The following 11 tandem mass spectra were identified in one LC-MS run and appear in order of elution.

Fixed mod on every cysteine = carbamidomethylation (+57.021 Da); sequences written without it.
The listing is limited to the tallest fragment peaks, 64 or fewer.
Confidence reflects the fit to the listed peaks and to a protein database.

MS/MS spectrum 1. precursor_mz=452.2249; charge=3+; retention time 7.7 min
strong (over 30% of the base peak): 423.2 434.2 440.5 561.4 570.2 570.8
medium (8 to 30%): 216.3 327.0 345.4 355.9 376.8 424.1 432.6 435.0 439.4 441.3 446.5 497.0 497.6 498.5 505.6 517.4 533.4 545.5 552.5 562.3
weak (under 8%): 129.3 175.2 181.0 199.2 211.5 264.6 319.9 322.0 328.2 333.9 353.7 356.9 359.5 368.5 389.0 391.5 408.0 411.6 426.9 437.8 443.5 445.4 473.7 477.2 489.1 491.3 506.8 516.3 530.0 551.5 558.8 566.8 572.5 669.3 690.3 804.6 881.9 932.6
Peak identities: y1 = 175.2 | y3 = 423.2 | y4 = 551.5 | y6^2 = 376.8 | y9^2 = 570.2 | b2 = 216.3 | b3 = 345.4 | b7 = 804.6 | b8 = 932.6 | b9^2 = 517.4 | y4-H2O = 533.4 | y7-H2O^2 = 432.6 | y8-H2O^2 = 497.0 | y9-H2O^2 = 561.4 | b2-NH3 = 199.2 | p-H2O^3 = 446.5 | y3 13C = 424.1
Candidates, best first:
1. SKEEESNKTFR - 99%

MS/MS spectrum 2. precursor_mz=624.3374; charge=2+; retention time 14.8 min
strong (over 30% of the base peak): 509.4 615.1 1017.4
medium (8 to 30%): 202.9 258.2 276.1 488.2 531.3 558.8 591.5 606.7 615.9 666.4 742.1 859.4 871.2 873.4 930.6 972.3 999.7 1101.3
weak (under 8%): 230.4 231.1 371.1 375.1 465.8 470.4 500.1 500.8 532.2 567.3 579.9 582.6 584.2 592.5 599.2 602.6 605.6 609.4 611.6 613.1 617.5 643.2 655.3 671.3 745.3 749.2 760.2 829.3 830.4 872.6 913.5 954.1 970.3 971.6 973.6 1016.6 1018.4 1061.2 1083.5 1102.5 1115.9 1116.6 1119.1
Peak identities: y2 = 276.1 | y3 = 375.1 | y4 = 488.2 | y6 = 745.3 | y7 = 859.4 | y8 = 930.6 | y9 = 1017.4 | y9^2 = 509.4 | y10 = 1116.6 | y10^2 = 558.8 | b2 = 231.1 | b7 = 760.2 | b8 = 873.4 | b9 = 972.3 | y5-H2O = 599.2 | b4-H2O = 371.1 | b6-H2O = 613.1 | b10-H2O = 1083.5 | a2 = 202.9 | p-H2O^2 = 615.1 | y9 13C = 1018.4
Candidates, best first:
1. MVSANKELVEK - 99%

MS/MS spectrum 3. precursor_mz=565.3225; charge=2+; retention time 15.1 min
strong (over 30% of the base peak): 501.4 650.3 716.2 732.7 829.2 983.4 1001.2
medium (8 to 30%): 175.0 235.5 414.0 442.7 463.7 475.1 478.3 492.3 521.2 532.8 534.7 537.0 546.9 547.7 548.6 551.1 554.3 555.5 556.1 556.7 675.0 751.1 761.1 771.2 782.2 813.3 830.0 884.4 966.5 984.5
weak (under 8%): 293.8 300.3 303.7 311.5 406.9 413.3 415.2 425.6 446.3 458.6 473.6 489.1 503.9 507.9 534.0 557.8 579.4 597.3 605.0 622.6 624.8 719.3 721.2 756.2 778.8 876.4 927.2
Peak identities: y6 = 716.2 | y7 = 829.2 | y9 = 1001.2 | y9^2 = 501.4 | b4 = 414.0 | b5 = 551.1 | b6 = 650.3 | b7 = 813.3 | b8 = 884.4 | b8^2 = 442.7 | b9 = 983.4 | y8-NH3 = 927.2 | b9^2 or y9-H2O^2 = 492.3 | p-H2O^2 = 556.1 | y7 13C = 830.0 | b9 13C = 984.5
Candidates, best first:
1. KGDIHVYAVK - 99%

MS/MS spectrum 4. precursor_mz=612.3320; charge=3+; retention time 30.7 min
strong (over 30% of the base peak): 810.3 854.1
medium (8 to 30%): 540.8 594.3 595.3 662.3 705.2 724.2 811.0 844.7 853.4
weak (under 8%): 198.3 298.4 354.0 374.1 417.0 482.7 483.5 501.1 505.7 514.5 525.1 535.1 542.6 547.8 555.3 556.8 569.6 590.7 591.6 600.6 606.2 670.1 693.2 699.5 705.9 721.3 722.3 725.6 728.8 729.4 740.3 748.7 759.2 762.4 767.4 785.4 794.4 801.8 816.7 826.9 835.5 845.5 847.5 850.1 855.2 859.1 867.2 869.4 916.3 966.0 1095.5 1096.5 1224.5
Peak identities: y6 = 724.2 | y7 = 853.4 | y9 = 1095.5 | y12^2 = 705.2 | y14^2 = 810.3 | y14^3 = 540.8 | y15^2 = 854.1 | b7 = 740.3 | b8 = 869.4 | b14^2 = 794.4 | b6-H2O = 594.3 | b15^2 or y15-H2O^2 = 844.7 | y9 13C = 1096.5
Candidates, best first:
1. KSPIADKEIEEYLATK - 99%

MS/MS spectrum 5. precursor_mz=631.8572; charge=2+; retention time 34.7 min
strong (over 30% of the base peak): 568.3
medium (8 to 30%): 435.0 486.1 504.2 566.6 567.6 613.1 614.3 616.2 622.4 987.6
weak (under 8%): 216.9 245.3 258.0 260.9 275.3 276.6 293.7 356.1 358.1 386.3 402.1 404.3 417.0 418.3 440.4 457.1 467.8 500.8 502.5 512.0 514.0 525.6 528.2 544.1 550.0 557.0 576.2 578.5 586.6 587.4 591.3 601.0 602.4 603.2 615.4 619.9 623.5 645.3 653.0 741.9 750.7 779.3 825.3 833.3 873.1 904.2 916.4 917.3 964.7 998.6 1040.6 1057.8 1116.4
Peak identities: y5 = 587.4 | y8 = 916.4 | y9 = 987.6 | b8 = 904.2 | b10 = 1116.4 | y4-NH3 = 457.1 | b2-H2O = 258.0 | p-H2O^2 = 622.4 | y8 13C = 917.3
Candidates, best first:
1. M[Oxidation]KATDLIDVLK - 95%

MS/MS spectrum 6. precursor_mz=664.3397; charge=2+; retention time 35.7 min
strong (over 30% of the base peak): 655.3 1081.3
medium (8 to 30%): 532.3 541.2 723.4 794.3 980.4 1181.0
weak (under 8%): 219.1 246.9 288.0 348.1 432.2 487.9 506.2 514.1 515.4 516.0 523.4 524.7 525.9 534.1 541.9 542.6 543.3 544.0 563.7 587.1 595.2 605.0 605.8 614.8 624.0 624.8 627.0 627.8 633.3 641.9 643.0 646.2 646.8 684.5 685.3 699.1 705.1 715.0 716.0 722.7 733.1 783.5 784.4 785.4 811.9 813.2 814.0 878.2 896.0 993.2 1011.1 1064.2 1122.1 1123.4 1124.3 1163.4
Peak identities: y5 = 595.2 | y6 = 723.4 | y7 = 794.3 | y8 = 980.4 | y9 = 1081.3 | y9^2 = 541.2 | y10^2 = 614.8 | b2 = 246.9 | b3 = 348.1 | b5 = 605.0 | b6 = 733.1 | b8 = 1011.1 | y9-H2O^2 = 532.3 | b4-H2O = 516.0 | b5-H2O = 587.1 | b10-H2O = 1163.4 | a4 = 506.2 | p-H2O^2 = 655.3
Candidates, best first:
1. VFTWAQYDAVK - 99%

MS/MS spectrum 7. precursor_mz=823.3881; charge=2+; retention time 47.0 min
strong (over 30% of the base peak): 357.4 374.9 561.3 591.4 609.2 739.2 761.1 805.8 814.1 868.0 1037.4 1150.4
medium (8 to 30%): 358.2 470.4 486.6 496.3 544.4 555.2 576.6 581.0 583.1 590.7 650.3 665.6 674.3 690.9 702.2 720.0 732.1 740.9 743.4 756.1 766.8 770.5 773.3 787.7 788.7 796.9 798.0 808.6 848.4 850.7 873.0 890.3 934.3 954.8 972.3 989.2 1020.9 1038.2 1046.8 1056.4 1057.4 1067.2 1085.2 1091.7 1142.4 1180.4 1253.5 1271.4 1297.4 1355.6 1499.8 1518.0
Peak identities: y3 = 374.9 | y4 = 561.3 | y5 = 674.3 | y6 = 761.1 | y7 = 890.3 | y8 = 1037.4 | y9 = 1150.4 | y10 = 1297.4 | b4 = 496.3 | b5 = 609.2 | b6 = 756.1 | b8 = 972.3 | b9 = 1085.2 | b10 = 1271.4 | b6-NH3 = 739.2 | b10-H2O = 1253.5 | p-H2O^2 = 814.1 | y8 13C = 1038.2
Candidates, best first:
1. FSNM[Oxidation]IFESLWNNK - 99%

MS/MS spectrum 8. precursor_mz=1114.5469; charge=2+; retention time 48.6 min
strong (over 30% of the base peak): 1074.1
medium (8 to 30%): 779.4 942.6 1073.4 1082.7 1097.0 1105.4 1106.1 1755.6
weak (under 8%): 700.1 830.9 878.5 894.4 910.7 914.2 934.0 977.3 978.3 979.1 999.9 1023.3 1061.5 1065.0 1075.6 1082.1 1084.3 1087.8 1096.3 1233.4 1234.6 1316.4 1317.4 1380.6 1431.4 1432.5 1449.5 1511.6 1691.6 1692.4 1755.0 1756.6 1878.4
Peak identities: y7 = 779.4 | y8 = 894.4 | y11 = 1233.4 | y12 = 1380.6 | y13 = 1511.6 | y15 = 1755.6 | y15^2 = 878.5 | y16^2 = 942.6 | y17^2 = 999.9 | b12 = 1449.5 | b8-H2O = 977.3 | b8-NH3 = 978.3 | b9-H2O = 1074.1 | b11-H2O = 1316.4 | b12-NH3 = 1432.5 | p-H2O^2 = 1105.4 | b8-NH3 13C = 979.1 | y15 13C = 1756.6
Candidates, best first:
1. QTDKPFMM[Oxidation]PIEDVFSITGR - 90%
2. QTDKPFM[Oxidation]MPIEDVFSITGR - 10%

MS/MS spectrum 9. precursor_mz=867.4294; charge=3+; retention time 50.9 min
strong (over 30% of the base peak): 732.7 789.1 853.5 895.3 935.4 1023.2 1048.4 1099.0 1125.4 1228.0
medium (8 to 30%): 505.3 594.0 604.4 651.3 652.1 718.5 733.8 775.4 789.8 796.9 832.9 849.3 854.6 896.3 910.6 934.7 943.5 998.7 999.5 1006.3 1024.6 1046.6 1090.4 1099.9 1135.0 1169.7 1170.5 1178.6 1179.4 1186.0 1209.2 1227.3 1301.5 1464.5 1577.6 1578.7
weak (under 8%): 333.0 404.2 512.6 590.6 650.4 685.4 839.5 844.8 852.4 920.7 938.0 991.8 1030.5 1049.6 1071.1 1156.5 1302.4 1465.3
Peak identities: y3 = 333.0 | y4 = 404.2 | y5 = 505.3 | y6 = 604.4 | y8 = 895.3 | y9 = 1023.2 | y11^2 = 650.4 | b10^2 = 594.0 | b11 = 1301.5 | b12 = 1464.5 | b12^2 = 732.7 | b13 = 1577.6 | b13^2 = 789.1 | b14^2 = 853.5 | b15^2 = 935.4 | b17^2 = 1048.4 | b18^2 = 1099.0 | b20^2 = 1170.5 | b21^2 = 1228.0 | b19-H2O^2 = 1125.4 | b11^2 or a6 = 651.3 | b18-NH3^2 or b18-H2O^2 = 1090.4 | b19^2 or y19-H2O^2 = 1135.0 | y8 13C = 896.3 | b11 13C = 1302.4 | b13 13C = 1578.7
Candidates, best first:
1. ALEFFAQHELDYIQYQVTAADK - 99%

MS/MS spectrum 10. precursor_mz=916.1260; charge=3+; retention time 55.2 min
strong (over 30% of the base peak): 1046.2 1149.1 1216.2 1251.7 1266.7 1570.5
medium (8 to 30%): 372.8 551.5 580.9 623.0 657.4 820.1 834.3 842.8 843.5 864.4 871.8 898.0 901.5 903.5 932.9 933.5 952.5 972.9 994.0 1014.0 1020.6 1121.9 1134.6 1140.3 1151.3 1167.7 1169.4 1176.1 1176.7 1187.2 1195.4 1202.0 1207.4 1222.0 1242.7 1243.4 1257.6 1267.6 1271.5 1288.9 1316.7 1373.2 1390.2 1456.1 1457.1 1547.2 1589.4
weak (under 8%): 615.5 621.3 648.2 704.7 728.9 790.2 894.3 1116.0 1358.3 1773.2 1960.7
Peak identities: y7 = 790.2 | y8 = 903.5 | y18^2 = 952.5 | y23^2 = 1216.2 | y24^2 = 1251.7 | b6 = 615.5 | b8 = 843.5 | b13 = 1358.3 | b15 = 1570.5 | b17^2 = 871.8 | y12-H2O = 1271.5
Candidates, best first:
1. MIAGLEDISEGELVIGDTLM[Oxidation]NDVAPK - 90%

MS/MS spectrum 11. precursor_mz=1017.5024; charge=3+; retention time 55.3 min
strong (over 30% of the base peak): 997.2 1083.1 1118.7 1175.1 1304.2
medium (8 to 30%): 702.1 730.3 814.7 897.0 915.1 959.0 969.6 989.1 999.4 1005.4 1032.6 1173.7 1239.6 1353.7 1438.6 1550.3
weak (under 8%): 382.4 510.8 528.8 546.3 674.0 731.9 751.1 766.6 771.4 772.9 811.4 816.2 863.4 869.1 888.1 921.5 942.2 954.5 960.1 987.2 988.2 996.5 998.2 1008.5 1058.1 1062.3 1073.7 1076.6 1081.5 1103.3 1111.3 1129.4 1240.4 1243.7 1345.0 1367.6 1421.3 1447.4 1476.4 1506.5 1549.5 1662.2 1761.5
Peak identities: y10 = 1173.7 | y15^2 = 897.0 | y17^2 = 997.2 | y18^2 = 1032.6 | y19^2 = 1083.1 | y20^2 = 1118.7 | y21^2 = 1175.1 | y22^2 = 1239.6 | y23^2 = 1304.2 | y24^2 = 1353.7 | y27^2 = 1476.4 | b7 = 702.1 | b12 = 1129.4 | b15 = 1549.5 | b21^2 = 1103.3 | b27^2 or y26-H2O^2 = 1438.6
Candidates, best first:
1. VGSTVEEIATAAEQYLSKPTEDLENEAR - 99%

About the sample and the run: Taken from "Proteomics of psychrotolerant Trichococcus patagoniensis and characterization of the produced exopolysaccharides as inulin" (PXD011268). Sample origin: Trichococcus patagoniensis. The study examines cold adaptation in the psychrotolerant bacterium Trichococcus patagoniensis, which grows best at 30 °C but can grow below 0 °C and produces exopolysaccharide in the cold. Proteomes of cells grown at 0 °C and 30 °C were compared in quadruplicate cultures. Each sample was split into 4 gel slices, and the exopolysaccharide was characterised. Cells lysed by French press; 40 µg protein run briefly on SDS gel, Coomassie stained, reduced and carbamidomethylated, cut into 4 slices, in-gel trypsin digestion; nanoLC–LTQ-Orbitrap XL MS/MS. Recorded for this sample: strain: DSM 18806T; material: cells; treatment: growth at 30 °C; extract: French press lysate, in-gel tryptic digest; fraction: gel slice b. Proteolysis was carried out with trypsin. MS2 fragmentation method: CID. Fragment m/z values are accurate only to about 0.5.